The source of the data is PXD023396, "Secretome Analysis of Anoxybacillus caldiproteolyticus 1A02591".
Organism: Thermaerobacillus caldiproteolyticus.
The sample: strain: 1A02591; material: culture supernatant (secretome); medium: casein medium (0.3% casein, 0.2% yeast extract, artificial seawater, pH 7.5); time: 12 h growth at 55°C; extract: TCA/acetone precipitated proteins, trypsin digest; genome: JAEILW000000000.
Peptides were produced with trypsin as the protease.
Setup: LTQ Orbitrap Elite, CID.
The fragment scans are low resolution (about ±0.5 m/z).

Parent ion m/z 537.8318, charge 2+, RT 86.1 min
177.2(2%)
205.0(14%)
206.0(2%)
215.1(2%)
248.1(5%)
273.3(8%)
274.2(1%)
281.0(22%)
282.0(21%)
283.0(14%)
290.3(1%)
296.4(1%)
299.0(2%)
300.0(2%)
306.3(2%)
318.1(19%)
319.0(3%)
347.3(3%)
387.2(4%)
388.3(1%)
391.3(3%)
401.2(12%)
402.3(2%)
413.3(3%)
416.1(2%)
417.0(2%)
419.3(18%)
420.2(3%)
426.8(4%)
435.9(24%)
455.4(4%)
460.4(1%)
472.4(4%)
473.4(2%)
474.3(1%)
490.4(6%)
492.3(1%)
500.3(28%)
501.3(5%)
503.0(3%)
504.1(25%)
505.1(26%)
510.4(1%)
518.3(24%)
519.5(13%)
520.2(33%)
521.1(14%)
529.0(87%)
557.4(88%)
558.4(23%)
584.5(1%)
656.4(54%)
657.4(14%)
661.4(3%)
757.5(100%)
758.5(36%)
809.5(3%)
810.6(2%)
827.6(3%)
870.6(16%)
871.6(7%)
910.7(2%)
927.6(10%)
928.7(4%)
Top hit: FGLTVPLVTK, probability 0.99
PTMs: none
Chemical formula: C52H87N11O13
Cleavages seen: 8 of 9
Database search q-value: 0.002
Protein: Tyrosine--tRNA ligase (tyrS, A0A7V9Z4E0)
Residues: 238-247
Taxon: Thermaerobacillus caldiproteolyticus
Neutral mass: 1073.649 Da
Identified fragments:
| m/z | ion |
|---|---|
| 757.5 | y7 |
| 557.4 | y5 |
| 529.0 | parent-H2O++ |
| 656.4 | y6 |
| 758.5 | y7 isotope |
| 500.3 | b5-H2O |
| 518.3 | b5 |
| 435.9 | y8++ |
| 558.4 | y5 isotope |
| 318.1 | b3 |
| 419.3 | b4 |
| 870.6 | y8 |
| 205.0 | b2 |
| 657.4 | y6 isotope |
| 401.2 | b4-H2O |
| 927.6 | y9 |
| 871.6 | y8 isotope |
| 490.4 | a5 |
| 248.1 | y2 |
| 501.3 | b5-H2O isotope |
| 809.5 | b8-H2O |
| 391.3 | a4 |
| 827.6 | b8 |
| 420.2 | b4 isotope |
| 347.3 | y3 |
| 177.2 | a2 |
| 402.3 | b4-H2O isotope |
| 460.4 | y4 |